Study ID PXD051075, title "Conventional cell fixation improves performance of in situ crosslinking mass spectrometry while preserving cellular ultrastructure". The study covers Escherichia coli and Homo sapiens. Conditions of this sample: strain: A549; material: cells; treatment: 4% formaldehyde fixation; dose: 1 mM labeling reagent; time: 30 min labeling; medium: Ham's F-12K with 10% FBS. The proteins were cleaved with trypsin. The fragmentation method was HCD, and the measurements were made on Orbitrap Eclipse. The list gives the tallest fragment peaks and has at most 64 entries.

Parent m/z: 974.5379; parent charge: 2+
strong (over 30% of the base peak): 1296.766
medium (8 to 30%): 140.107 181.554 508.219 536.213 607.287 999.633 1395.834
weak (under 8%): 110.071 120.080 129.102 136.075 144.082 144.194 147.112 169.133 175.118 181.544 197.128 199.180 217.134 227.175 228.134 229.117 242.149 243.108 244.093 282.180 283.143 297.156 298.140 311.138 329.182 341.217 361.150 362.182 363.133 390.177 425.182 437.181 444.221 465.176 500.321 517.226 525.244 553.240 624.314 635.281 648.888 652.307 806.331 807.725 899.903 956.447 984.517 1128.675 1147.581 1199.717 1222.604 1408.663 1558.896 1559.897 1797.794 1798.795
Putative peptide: AGNFYVPAEPK[+56.0262]LAFVIR, 85%
Theoretical neutral mass: 1947.0618 Da
Intensity explained: 62%
Cleavages seen: 8 of 16
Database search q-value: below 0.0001
Source protein: Large ribosomal subunit protein uL30 (RPL7, P18124)
Residues the ladder does not order: A1-N3, P10-I16
Ion assignments: 175.118 = y1, 999.633 = y8, 500.321 = y8^2, 1128.675 = y9, 1199.717 = y10, 1296.766 = y11, 648.888 = y11^2, 1395.834 = y12, 1558.896 = y13, 243.108 = b3, 390.177 = b4, 553.240 = b5, 652.307 = b6, 536.213 = b5-NH3, 635.281 = b6-NH3, 362.182 = a4, 525.244 = a5, 624.314 = a6, 169.133 = int(VP-CO), 197.128 = int(VP), 282.180 = int(PK[+56.0262]), 283.143 = int(FY-CO), 298.140 = int(PAE), 311.138 = int(FY), 425.182 = int(NFY), 120.080 = imm F, 136.075 = imm Y, 1559.897 = y13+i